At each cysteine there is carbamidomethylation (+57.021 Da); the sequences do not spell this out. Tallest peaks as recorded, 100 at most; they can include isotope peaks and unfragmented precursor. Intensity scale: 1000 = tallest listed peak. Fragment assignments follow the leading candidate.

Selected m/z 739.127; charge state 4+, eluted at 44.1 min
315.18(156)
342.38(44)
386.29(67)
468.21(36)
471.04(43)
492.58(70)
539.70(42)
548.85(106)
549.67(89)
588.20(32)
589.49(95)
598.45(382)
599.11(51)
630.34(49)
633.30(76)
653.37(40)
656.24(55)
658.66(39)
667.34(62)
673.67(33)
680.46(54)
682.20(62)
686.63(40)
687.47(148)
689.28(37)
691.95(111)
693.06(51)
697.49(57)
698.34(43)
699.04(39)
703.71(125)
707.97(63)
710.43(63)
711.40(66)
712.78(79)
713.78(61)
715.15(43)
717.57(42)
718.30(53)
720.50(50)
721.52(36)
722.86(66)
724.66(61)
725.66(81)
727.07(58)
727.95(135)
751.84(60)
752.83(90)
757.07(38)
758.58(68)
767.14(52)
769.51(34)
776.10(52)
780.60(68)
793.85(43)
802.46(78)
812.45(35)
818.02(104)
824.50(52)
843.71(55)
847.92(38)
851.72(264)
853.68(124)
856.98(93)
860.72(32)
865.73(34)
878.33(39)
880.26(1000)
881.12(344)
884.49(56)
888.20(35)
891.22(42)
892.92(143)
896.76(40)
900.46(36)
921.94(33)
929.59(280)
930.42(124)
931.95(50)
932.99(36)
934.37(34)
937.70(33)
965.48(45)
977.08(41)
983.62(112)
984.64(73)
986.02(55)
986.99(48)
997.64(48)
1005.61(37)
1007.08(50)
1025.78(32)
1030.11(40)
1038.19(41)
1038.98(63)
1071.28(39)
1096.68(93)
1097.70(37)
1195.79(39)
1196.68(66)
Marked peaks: [(880.26, "y(17)²⁺"), (598.45, "b(12)²⁺"), (929.59, "y(18)²⁺"), (851.72, "y(16)²⁺"), (315.18, "y(3)"), (853.68, "b(18)²⁺"), (983.62, "b(10)"), (548.85, "b(11)²⁺"), (818.02, "b(17)²⁺"), (1096.68, "b(11)"), (752.83, "y(14)²⁺ or b(16)-H2O²⁺"), (984.64, "b(10)+i"), (386.29, "y(4)"), (697.49, "y(7)"), (884.49, "b(9)"), (1195.79, "b(12)"), (1097.70, "b(11)+i"), (812.45, "y(8)"), (769.51, "b(8)")]
Peptide: EAGVEGLLDVLVGPTAIAFCEDDPVAPAK [confident, 99%]
Modifications: only the fixed ones | Monoisotopic mass: 2952.4790 Da | Share of listed intensity explained: 39% | Cleavages seen: 12 of 28 | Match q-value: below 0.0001 | Species: Eubacterium limosum | Precursor neutral mass: 2952.479 Da | Order taken from the database: E1-L8, P14-I17, F19-E21, D23-V25, P27-K29

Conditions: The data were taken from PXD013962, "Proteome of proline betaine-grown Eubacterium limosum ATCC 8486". In terms of species, the sample is from Eubacterium limosum. Conditions of this sample: strain: ATCC 8486; material: cells; medium: defined medium with 50 mM proline betaine; treatment: growth substrate proline betaine. Enzymatic digestion was performed using trypsin. MS/MS acquired on Orbitrap Fusion. Fragment tolerance: 0.5 m/z.